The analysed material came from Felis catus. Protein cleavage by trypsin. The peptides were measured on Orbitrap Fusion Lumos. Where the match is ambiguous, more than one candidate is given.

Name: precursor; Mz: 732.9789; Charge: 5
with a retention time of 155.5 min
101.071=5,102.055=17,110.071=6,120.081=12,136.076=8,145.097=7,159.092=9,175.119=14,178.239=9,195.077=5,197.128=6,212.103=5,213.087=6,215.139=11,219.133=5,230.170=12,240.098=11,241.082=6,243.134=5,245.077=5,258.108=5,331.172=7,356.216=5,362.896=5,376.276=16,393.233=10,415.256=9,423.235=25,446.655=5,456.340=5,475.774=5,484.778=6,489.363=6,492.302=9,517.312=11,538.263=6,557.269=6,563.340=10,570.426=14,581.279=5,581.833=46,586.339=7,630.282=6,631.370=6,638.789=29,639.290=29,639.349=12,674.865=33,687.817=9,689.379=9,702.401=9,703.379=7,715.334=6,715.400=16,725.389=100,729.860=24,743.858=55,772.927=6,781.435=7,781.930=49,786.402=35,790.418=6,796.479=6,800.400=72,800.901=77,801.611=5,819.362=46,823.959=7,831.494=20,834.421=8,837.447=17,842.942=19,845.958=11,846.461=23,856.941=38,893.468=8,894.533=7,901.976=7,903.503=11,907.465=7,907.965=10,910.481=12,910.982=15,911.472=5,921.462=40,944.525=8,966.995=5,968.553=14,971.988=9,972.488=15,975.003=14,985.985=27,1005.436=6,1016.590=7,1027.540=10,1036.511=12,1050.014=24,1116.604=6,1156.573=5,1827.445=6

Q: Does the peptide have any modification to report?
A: None.

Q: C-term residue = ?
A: R, arginine.

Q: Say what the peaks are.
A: 175.119 [y1+] | 423.235 [y3+] | 538.263 [y4+] | 517.312 [y8++] | 581.833 [y9++] | 639.349 [y10++] | 674.865 [y11++] | 725.389 [y12++] | 781.930 [y13++] | 845.958 [y14++] | 910.481 [y15++] | 975.003 [y16++] | 331.172 [b3+] | 557.269 [b5+] | 819.362 [b7+] | 1005.436 [b8+] | 581.279 [b9++] | 638.789 [b10++] | 743.858 [b12++] | 800.400 [b13++] | 856.941 [b14++] | 921.462 [b15++] | 985.985 [b16++] | 1050.014 [b17++] | 790.418 [y6-NH3+] | 903.503 [y7-NH3+] | 1016.590 [y8-NH3+] | 772.927 [y13-H2O++] | 837.447 [y14-NH3++] | 901.976 [y15-NH3++] | 630.282 [b10-NH3++] | 197.128 [internal LT-H2O] | 213.087 [internal DP] | 215.139 [internal LT] | 240.098 [internal EQ-H2O] | 243.134 [internal LE] | 245.077 [internal DE] | 258.108 [internal EQ] | 356.216 [internal LLE] | 101.071 [imm Q] | 102.055 [imm E] | 120.081 [imm F] | 159.092 [imm W] | 639.290 [b10++ 13C] | 800.901 [b13++ 13C] | 910.982 [y15++ 13C]

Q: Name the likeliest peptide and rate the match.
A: SSRPEFDWRDPLLLEEQLTADEILIRDTFR [99%]